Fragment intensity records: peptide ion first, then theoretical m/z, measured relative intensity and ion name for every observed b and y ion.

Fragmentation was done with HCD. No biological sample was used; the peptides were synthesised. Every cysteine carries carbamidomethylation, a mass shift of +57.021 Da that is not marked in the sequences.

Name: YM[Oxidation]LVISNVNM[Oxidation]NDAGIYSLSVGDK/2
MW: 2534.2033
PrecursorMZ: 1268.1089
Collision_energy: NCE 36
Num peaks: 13
147.113 64 y1
311.106 999 b2
319.161 317 y3
418.230 200 y4
424.190 817 b3
505.262 351 y5
523.258 250 b4
618.346 151 y6
705.378 225 y7
868.441 240 y8
1038.547 142 y10
1109.584 43 y11
1338.654 48 y13

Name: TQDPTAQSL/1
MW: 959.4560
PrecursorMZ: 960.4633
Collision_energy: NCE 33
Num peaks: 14
132.102 89 y1
219.134 63 y2
230.114 374 b2
345.140 999 b3
347.193 202 y3
418.230 63 y4
442.193 71 b4
519.277 34 y5
543.241 134 b5
614.278 571 b6
616.330 831 y6
731.357 79 y7
742.337 226 b7
829.369 60 b8

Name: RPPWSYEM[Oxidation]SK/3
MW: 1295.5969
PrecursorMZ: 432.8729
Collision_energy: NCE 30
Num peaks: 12
147.113 610 y1
234.145 214 y2
254.161 999 b2
312.666 45 b5(2+)
337.147 45 y5(2+)
351.214 79 b3
381.180 164 y3
510.223 351 y4
537.293 237 b4
624.325 200 b5
673.286 249 y5
760.318 436 y6

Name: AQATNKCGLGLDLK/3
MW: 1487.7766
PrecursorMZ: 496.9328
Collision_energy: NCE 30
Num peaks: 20
147.113 285 y1
200.103 636 b2
260.197 779 y2
271.140 100 b3
375.224 132 y3
438.236 15 y8(2+)
488.308 49 y4
502.284 94 y9(2+)
545.329 391 y5
559.305 201 y10(2+)
609.829 297 y11(2+)
614.326 12 b6
645.348 999 y12(2+)
658.413 67 y6
709.377 38 y13(2+)
715.435 272 y7
831.378 34 b8
875.466 385 y8
1003.560 88 y9
1117.603 59 y10

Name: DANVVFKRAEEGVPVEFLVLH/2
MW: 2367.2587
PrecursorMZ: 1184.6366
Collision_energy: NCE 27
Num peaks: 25
156.077 497 y1
269.161 556 y2
301.114 129 b3
368.229 245 y3
400.183 164 b4
481.313 98 y4
499.251 140 b5
628.382 137 y5
646.320 42 b6
708.367 41 b13(2+)
757.424 69 y6
806.428 52 b15(2+)
870.949 140 b16(2+)
930.516 91 b8
935.515 92 y16(2+)
944.484 219 b17(2+)
953.545 514 y8
1001.026 722 b18(2+)
1050.560 999 b19(2+)
1107.102 960 b20(2+)
1109.635 87 y10
1127.123 299 y20(2+)
1130.595 76 b10
1259.638 87 b11
1415.728 322 b13

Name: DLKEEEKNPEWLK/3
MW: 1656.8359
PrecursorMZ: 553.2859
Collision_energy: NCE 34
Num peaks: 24
147.113 900 y1
229.118 999 b2
260.197 251 y2
336.689 393 y5(2+)
357.213 46 b3
393.711 25 y6(2+)
436.722 55 b7(2+)
446.276 199 y3
457.758 61 y7(2+)
486.256 111 b4
493.743 178 b8(2+)
522.280 50 y8(2+)
575.319 92 y4
586.801 20 y9(2+)
606.791 41 b10(2+)
615.298 86 b5
651.322 91 y10(2+)
672.372 651 y5
699.830 21 b11(2+)
715.370 104 y11(2+)
756.372 24 b12(2+)
771.912 23 y12(2+)
786.414 175 y6
914.509 18 y7

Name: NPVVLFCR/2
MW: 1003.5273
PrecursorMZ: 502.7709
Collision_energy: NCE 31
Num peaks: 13
175.119 50 y1
212.103 135 b2
311.171 237 b3
335.150 47 y2
347.689 6 y5(2+)
410.240 51 b4
445.749 137 y7(2+)
482.218 460 y3
523.324 13 b5
595.302 685 y4
694.370 999 y5
793.439 297 y6
890.492 31 y7

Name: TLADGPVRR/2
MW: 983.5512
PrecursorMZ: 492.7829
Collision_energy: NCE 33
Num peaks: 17
175.119 91 y1
215.139 99 b2
264.174 9 y4(2+)
286.176 11 b3
292.685 999 y5(2+)
331.220 6 y2
350.198 16 y6(2+)
385.717 37 y7(2+)
401.203 12 b4
430.288 3 y3
442.259 36 y8(2+)
458.225 2 b5
527.341 9 y4
584.363 66 y5
699.390 19 y6
770.427 40 y7
810.447 21 b8

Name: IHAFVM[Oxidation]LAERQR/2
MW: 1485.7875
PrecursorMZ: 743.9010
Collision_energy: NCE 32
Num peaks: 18
175.119 445 y1
251.150 999 b2
303.178 97 y2
322.187 735 b3
459.279 321 y3
469.256 233 b4
568.324 197 b5
588.321 67 y4
618.830 113 y10(2+)
659.358 81 y5
687.359 196 y11(2+)
715.360 123 b6
772.442 55 y6
828.444 91 b7
899.481 43 b8
1028.523 76 b9
1236.652 72 y10
1312.683 56 b11